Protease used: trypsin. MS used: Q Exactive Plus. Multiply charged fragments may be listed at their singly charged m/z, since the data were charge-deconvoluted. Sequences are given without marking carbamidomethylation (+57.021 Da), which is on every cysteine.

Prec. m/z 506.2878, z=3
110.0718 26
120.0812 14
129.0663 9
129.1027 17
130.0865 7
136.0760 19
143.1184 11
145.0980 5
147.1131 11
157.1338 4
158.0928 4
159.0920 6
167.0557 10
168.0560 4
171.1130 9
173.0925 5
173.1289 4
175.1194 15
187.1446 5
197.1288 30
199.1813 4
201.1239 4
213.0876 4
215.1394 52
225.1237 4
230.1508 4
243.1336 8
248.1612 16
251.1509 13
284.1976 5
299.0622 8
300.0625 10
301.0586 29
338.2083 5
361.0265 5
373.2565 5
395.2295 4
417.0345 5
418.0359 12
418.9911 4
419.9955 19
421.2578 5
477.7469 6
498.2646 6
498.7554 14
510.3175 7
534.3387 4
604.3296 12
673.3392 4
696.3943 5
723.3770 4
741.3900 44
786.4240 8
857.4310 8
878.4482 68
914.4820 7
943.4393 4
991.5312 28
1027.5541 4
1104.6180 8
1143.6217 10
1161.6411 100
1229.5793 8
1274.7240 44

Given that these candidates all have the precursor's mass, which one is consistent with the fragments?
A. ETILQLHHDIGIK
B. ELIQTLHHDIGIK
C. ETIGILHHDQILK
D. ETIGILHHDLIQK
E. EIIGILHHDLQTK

It's E: EIIGILHHDLQTK.

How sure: 0.99
Labelled peaks: imm H 110.0718; y1-18 129.1027; y1-17 130.0865; int IG-28 143.1184; y1 147.1131; int IG 171.1130; a2 215.1394; b2-18 225.1237; y2-18 230.1508; b2 243.1336; y2 248.1612; int LH 251.1509; int IIG 284.1976; b3-18 338.2083; b4-18 395.2295; int GILH 421.2578; y5 604.3296; y6-18 723.3770; y6 741.3900; y7 878.4482; y8 991.5312; y9 1104.6180; y10-18 1143.6217; y10 1161.6411; y11 1274.7240